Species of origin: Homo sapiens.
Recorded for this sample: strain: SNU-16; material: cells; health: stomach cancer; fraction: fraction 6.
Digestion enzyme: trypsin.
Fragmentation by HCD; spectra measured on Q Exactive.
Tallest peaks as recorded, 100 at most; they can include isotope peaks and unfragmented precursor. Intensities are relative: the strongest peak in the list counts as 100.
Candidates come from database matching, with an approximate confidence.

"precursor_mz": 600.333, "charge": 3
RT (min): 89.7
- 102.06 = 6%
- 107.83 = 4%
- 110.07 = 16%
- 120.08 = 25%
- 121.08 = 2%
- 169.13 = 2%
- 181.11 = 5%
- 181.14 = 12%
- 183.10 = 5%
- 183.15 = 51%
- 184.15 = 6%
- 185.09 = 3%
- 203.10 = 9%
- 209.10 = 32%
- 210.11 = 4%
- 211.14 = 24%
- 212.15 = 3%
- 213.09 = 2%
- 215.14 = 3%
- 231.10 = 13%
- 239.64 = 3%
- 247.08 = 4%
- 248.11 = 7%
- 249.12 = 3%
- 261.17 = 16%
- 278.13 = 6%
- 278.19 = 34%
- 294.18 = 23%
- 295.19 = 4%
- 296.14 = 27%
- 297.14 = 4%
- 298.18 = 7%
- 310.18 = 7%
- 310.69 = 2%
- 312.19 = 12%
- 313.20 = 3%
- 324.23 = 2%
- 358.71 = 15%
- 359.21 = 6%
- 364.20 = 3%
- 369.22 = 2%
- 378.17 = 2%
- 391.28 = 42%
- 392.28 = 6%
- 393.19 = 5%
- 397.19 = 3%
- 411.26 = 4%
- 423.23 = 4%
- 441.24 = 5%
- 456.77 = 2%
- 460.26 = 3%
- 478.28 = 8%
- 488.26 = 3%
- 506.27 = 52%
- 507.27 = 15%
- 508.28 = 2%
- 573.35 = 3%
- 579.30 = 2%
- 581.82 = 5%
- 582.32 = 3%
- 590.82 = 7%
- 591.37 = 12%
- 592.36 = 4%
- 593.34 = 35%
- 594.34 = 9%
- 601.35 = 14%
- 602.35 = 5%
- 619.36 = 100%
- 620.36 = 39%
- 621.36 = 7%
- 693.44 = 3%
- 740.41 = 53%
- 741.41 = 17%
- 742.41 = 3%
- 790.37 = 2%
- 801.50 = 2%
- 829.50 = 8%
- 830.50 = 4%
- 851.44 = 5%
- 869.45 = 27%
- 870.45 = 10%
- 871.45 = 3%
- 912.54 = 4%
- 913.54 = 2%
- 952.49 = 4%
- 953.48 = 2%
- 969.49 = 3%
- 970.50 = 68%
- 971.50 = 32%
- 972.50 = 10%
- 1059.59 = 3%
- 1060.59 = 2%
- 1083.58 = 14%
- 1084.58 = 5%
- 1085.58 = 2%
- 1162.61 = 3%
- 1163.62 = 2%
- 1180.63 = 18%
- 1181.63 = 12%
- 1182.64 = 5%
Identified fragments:
619.36: b6
970.50: y8
740.41: y6
506.27: b5
183.15: int. PI-CO
391.28: y3
620.36: b6 isotope
593.34: y5
278.19: y2
971.50: y8 isotope
209.10: b2
869.45: y7
296.14: b3
120.08: F immonium
211.14: int. PI
294.18: int. PIT-H2O
1180.63: y10
741.41: y6 isotope
261.17: y2-NH3
110.07: H immonium
358.71: b7++
507.27: b5 isotope
1083.58: y9
231.10: int. TE
181.14: y1
1181.63: y10 isotope
312.19: int. PIT
870.45: y7 isotope
972.50: y8 2nd isotope
203.10: int. TE-CO
594.34: y5 isotope
829.50: b8
478.28: a5
621.36: b6 2nd isotope
590.82: y10++
310.18: b6++
298.18: int. SPI
392.28: y3 isotope
359.21: b7++ isotope
278.13: b3-H2O
102.06: E immonium
184.15: int. PI-CO isotope
1084.58: y9 isotope
181.11: a2
851.44: y7-H2O
581.82: y10-H2O++
393.19: b4
441.24: int. PITE
1182.64: y10 2nd isotope
297.14: b3 isotope
830.50: b8 isotope
295.19: int. PIT-H2O isotope
912.54: b9-H2O
411.26: int. SPIL
952.49: y8-H2O
210.11: b2 isotope
1059.59: b10
742.41: y6 2nd isotope
1162.61: y10-H2O
185.09: int. SP
215.14: int. IT
488.26: b5-H2O
582.32: y10-H2O++ isotope
313.20: int. PIT isotope
212.15: int. PI isotope
871.45: y7 2nd isotope
1163.62: y10-H2O isotope
324.23: int. PIL
456.77: b9-H2O++
310.69: b6++ isotope
1085.58: y9 2nd isotope
121.08: F immonium isotope
378.17: int. TEF
1060.59: b10 isotope
953.48: y8-H2O isotope
801.50: a8
369.22: int. ASPI
508.28: b5 2nd isotope
213.09: int. TE-H2O
913.54: b9-H2O isotope
Sequences that fit:
* HASPILPITEFSDIPR[Label:13C(6)] (very strong, 99%)
Calculated monoisotopic mass: 1797.9721 Da | Explained intensity: 92% | Backbone bonds with an ion: 13 of 15 | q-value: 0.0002 | Protein: Lamina-associated polypeptide 2, isoforms beta/gamma (TMPO, P42167) | Species: Homo sapiens